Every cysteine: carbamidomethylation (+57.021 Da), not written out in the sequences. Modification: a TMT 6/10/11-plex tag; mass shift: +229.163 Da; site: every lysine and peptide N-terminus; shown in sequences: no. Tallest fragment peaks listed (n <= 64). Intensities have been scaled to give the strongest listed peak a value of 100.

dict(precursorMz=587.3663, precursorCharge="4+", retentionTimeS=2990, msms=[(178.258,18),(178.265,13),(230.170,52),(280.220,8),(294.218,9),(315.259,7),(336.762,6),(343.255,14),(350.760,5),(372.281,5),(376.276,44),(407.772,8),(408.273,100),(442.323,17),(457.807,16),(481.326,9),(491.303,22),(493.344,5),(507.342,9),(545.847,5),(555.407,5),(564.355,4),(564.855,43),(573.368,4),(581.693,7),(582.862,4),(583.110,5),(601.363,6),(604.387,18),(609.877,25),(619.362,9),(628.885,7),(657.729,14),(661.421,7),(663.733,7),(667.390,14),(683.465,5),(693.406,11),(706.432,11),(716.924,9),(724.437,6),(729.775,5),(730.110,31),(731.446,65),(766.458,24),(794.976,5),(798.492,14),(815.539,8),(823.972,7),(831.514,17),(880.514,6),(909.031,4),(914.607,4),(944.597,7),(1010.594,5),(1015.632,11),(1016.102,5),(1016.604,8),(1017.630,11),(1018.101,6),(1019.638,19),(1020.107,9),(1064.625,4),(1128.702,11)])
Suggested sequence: KLDVVDQEKIDK
ID confidence: secure, 99%
Could also be: nothing close
PTMs: only the fixed ones | Mass error: +0.8 ppm | Matched intensity: 56% | Residues whose order the peaks leave open: none
Fragment annotation: 230.17: tag ion, 294.22: b1²⁺, 350.76: b2²⁺, 376.28: y1, 408.27: b3²⁺, 457.81: b4²⁺, 481.33: y4²⁺, 491.30: y2, 507.34: b5²⁺, 545.85: y5²⁺, 564.86: b6²⁺, 581.69: b9³⁺, 582.86: prec-H2O⁴⁺, 583.11: prec-NH3⁴⁺, 601.36: y6-NH3²⁺, 604.39: y3, 609.88: y6²⁺, 628.89: b7²⁺, 657.73: b11³⁺, 667.39: y7²⁺, 693.41: b8²⁺, 716.92: y8²⁺, 766.46: y9²⁺, 815.54: b3, 823.97: y10²⁺, 880.51: y11²⁺, 914.61: b4, 1128.70: b6

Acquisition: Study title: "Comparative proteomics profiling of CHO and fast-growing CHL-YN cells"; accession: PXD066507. Sample from Cricetulus griseus. Sample details: tmt channels: CHO-K1-IgG cells, CHL-YN-IgG cells, lung tissue (triplicates); fraction: 12. The digesting enzyme was trypsin. Note that the data were acquired on Orbitrap Fusion Lumos with HCD fragmentation.